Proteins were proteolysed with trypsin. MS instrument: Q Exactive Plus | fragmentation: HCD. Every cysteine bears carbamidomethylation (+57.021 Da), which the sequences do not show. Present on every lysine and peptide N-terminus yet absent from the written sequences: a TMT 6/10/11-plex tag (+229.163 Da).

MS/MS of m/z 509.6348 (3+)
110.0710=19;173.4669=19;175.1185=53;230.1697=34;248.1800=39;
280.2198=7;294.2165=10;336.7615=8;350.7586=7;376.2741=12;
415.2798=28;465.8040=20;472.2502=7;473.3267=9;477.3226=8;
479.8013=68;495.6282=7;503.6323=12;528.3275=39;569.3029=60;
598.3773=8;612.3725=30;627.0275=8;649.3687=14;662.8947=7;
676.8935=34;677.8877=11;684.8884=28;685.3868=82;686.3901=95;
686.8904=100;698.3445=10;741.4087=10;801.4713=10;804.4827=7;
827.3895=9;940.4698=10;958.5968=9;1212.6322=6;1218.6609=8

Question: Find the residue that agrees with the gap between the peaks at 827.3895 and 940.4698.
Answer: Gap of 113.0803 observed, consistent with residue mass 113.0841 for leucine or isoleucine (L/I).

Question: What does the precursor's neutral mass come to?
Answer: (m/z − 1.00728) × 3 = 1525.883 Da.

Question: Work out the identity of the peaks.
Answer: y1 (175.1185) | y4 (472.2502) | y5 (569.3029) | y6 (698.3445) | y7 (827.3895) | y8 (940.4698) | b1++ (294.2165) | b2++ (350.7586) | b3++ (415.2798) | b4 (958.5968) | b4++ (479.8013) | b5++ (528.3275) | b7++ (612.3725) | b8++ (676.8935) | parent-H2O+++ (503.6323) | tag ion (230.1697)

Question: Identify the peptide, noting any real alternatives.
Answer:
  KLEEPPAER - high